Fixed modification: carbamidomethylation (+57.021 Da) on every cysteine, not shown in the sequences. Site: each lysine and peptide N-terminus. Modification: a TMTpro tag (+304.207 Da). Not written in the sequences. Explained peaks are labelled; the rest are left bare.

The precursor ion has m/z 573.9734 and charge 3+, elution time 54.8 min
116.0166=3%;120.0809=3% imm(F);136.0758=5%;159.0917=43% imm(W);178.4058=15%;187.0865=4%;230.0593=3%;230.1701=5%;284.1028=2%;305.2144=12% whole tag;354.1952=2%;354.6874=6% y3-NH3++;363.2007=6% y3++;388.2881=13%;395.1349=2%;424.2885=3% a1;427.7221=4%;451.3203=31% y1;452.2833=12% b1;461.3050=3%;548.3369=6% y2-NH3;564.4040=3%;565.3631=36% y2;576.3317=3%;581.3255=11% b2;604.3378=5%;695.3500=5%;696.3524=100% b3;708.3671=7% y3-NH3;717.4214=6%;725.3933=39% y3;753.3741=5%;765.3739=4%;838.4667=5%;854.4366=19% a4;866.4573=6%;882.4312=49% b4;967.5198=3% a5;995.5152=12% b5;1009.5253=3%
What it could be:
- FEDWLCNK | high
PTMs: only the fixed ones
Chemical formula: C66[13C]14H120N14[15N]4O21S
Matched intensity: 79%
From protein: RNA-binding protein 5 (RBM5, P52756)
Residues: 182-189
Species: Homo sapiens
Neutral mass: 1718.898 Da
Order not fixed by the main ion series: none

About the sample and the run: Sample from Homo sapiens. Protein cleavage by trypsin. Peptides were fragmented with HCD and the spectra were recorded on Orbitrap Fusion Lumos.